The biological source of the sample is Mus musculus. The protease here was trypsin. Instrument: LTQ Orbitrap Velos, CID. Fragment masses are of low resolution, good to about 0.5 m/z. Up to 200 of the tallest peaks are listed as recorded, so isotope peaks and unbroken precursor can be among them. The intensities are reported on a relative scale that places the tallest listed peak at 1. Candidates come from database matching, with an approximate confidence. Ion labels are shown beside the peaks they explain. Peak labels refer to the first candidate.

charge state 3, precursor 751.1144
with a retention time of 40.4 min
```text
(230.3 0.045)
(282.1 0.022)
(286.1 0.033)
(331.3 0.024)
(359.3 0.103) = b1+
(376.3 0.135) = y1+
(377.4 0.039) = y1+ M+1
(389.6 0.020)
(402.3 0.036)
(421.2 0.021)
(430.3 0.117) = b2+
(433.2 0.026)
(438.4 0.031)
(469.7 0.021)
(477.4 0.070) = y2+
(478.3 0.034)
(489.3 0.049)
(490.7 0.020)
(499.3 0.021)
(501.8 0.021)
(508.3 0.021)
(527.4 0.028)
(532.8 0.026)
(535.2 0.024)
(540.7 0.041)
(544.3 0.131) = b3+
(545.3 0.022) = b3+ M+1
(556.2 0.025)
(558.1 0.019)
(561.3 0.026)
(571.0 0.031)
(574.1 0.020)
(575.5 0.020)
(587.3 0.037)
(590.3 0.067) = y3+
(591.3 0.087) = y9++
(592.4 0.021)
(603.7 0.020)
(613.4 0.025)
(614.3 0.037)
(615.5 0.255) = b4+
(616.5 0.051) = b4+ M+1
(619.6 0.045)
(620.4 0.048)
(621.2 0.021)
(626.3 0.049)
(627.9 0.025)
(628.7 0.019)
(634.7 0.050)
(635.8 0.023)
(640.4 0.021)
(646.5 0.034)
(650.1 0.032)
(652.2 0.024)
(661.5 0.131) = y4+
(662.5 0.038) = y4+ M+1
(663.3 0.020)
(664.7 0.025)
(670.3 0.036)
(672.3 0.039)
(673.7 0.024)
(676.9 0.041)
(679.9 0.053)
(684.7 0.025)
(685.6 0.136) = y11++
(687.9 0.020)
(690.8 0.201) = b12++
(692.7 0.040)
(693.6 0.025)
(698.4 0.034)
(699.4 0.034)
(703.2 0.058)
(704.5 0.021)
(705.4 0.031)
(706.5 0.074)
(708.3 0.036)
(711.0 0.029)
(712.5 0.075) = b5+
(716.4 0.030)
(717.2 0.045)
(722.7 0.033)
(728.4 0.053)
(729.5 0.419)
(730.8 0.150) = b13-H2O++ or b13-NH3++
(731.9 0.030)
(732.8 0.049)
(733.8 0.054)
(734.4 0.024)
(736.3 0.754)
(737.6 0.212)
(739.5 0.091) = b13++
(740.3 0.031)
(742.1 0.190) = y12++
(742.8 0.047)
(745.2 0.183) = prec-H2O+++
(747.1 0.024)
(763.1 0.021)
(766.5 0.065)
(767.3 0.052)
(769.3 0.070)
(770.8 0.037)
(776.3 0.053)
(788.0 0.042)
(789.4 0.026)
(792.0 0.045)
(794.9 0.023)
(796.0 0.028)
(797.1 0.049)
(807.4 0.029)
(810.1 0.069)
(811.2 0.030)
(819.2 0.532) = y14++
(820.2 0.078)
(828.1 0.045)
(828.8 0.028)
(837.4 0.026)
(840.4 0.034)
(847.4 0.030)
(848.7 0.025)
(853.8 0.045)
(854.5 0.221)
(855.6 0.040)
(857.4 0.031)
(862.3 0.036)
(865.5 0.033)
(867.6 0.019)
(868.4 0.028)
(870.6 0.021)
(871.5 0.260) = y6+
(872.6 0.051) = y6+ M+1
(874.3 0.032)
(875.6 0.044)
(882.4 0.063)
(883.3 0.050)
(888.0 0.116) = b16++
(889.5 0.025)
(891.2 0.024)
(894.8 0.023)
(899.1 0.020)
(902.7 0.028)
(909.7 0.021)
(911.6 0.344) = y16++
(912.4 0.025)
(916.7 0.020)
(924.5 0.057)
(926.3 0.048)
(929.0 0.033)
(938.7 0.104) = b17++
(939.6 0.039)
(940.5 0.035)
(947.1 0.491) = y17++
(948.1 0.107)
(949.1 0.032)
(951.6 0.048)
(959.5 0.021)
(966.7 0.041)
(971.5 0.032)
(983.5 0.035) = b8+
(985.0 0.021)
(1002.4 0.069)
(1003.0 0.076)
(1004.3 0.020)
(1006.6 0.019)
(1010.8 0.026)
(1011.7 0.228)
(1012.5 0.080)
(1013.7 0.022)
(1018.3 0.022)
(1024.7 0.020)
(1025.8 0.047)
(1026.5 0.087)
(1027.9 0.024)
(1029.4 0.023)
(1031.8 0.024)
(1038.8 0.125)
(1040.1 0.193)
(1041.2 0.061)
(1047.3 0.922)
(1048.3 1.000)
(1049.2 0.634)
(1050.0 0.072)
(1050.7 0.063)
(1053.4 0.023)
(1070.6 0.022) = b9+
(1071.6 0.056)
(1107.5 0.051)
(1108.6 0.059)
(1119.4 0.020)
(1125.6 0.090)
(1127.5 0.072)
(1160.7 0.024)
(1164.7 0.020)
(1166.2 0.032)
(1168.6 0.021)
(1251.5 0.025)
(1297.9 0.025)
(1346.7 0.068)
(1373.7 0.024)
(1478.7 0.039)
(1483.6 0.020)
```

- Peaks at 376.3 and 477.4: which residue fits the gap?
  gap=101.1; residue=threonine (T); residue mass=101.0

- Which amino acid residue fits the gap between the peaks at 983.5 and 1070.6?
  The separation is 87.1, consistent with serine (S) at residue mass 87.0.

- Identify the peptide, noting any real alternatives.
  (+229.16)-EANAPGLTSGPRPLALTK(+229.16)
Conf.: 99%

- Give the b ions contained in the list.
  b1, b2, b3, b4, b5, b8, b9, b12, b13, b16 and b17.